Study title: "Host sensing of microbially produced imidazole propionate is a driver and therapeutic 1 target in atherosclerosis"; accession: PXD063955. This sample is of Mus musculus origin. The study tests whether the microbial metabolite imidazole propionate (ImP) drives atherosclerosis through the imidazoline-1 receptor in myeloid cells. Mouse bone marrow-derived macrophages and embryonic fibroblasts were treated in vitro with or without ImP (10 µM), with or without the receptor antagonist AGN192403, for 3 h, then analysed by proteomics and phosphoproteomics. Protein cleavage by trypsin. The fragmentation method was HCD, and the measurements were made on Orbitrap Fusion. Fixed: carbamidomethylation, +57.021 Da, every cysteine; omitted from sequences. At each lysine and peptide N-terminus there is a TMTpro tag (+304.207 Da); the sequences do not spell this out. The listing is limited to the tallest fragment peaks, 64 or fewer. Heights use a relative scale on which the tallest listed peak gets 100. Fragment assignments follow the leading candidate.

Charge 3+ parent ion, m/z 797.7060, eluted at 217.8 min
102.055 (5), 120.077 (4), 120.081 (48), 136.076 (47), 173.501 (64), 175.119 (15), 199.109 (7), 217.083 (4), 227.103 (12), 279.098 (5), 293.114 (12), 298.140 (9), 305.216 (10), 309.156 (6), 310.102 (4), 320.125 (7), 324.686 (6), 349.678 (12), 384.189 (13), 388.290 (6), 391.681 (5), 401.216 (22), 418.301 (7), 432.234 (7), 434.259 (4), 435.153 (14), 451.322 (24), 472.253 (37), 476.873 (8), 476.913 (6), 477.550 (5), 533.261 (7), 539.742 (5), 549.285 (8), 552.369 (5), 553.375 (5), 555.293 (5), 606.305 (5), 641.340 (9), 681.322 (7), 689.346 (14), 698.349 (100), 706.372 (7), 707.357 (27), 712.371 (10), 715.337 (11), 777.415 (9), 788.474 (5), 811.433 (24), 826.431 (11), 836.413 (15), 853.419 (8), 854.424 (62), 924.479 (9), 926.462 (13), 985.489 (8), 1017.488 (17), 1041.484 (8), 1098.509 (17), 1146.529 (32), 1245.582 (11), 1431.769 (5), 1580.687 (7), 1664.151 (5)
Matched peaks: {"Imm-E": 102.055, "Imm-F": 120.081, "Imm-Y": 136.076, "y1": 175.119, "int PE-28": 199.109, "int PE": 227.103, "int YE": 293.114, "int PEA": 298.140, "tag ion": 305.216, "int FGD": 320.125, "y6^2": 349.678, "y3-17": 384.189, "y3": 401.216, "b1": 434.259, "int FGDD": 435.153, "y4": 472.253, "b2": 549.285, "b3": 606.305, "y6-17": 681.322, "b4-18": 689.346, "y6": 698.349, "b4": 707.357, "y7": 811.433, "a5": 826.431, "b5-18": 836.413, "b5": 854.424, "y8": 926.462, "b6": 1017.488, "y9": 1041.484, "y10": 1098.509, "b7": 1146.529, "y11": 1245.582, "b11": 1580.687}
Candidate: EDGTFYEFGDDIPEAPER, 99%
Modified residues: only the fixed ones | Calculated mass: 2390.0875 Da | Intensity explained: 70% | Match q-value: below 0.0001 | Protein: Asparagine--tRNA ligase, cytoplasmic (Nars1, Q8BP47) | Location: 419-436 | Organism: Mus musculus | Neutral mass: 2390.096 Da | Order not shown by the fragments: P13-E14, P16-E17